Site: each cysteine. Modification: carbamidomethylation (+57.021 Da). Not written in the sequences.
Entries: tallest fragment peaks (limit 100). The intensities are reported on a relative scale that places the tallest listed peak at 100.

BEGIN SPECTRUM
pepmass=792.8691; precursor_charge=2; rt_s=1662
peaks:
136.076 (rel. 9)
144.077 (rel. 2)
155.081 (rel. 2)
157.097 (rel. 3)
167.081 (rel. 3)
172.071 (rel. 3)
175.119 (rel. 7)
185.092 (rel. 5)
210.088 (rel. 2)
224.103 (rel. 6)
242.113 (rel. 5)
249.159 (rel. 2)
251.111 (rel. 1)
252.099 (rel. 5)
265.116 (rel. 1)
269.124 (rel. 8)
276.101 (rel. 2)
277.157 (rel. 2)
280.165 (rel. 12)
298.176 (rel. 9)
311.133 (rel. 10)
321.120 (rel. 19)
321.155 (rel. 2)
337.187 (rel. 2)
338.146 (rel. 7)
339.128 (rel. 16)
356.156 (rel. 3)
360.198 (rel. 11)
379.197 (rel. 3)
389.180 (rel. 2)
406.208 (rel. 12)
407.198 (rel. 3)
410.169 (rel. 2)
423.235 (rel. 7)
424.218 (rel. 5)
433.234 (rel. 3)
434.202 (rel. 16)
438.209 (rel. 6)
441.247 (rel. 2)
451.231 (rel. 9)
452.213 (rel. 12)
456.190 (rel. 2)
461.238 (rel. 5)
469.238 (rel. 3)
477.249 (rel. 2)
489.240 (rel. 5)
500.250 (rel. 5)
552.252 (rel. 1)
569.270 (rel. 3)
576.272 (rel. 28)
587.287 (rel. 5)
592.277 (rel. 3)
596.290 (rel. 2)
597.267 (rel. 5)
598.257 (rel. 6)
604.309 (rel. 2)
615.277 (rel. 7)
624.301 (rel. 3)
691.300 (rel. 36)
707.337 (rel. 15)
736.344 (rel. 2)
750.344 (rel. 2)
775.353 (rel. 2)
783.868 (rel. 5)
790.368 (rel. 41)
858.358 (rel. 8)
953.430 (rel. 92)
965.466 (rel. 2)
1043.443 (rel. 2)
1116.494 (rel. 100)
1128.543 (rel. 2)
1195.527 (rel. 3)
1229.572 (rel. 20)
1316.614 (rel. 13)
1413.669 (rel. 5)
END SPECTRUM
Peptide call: NGPSLYYVDSEGQR (confident, 99%)
Monoisotopic mass: 1583.7216 Da; Mass error: +1.3 ppm; Matched intensity: 77%; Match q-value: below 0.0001; Protein match: Proteasome subunit beta (NEZAVI_LOCUS12587, A0A9P0HME9); Taxon: Nezara viridula; Precursor neutral mass: 1583.724 Da; Order not fixed by the main ion series: N1-G2, G12-Q13
Fragment annotation:
y_1 175.119
y_3 360.198
y_4 489.240
y_5 576.272
y_6 691.300
y_7 790.368
y_8 953.430
y_9 1116.494
y_10 1229.572
y_11 1316.614
y_12 1413.669
y_12^2+ 707.337
b_2 172.071
b_3 269.124
b_4 356.156
b_5 469.238
b_3-H2O 251.111
b_3-NH3 252.099
b_4-H2O 338.146
b_4-NH3 339.128
b_5-H2O 451.231
b_5-NH3 452.213
b_6-NH3 615.277
a_2 144.077
a_5 441.247
parent-H2O^2+ 783.868
int GP 155.081
int PS-CO 157.097
int PS-H2O 167.081
int PS 185.092
int GPS-H2O 224.103
int GPS 242.113
int PSL-H2O 280.165
int PSL 298.176
int PSLY 461.238
int PSLYY 624.301
imm. Y 136.076

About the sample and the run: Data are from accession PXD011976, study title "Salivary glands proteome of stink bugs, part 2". The sample was taken from Nezara viridula. Recorded for this sample: material: salivary glands; sex and stage: mature female; extract: soluble protein extract, trypsin digest. Protease: trypsin. Instrument of acquisition: Q Exactive Plus.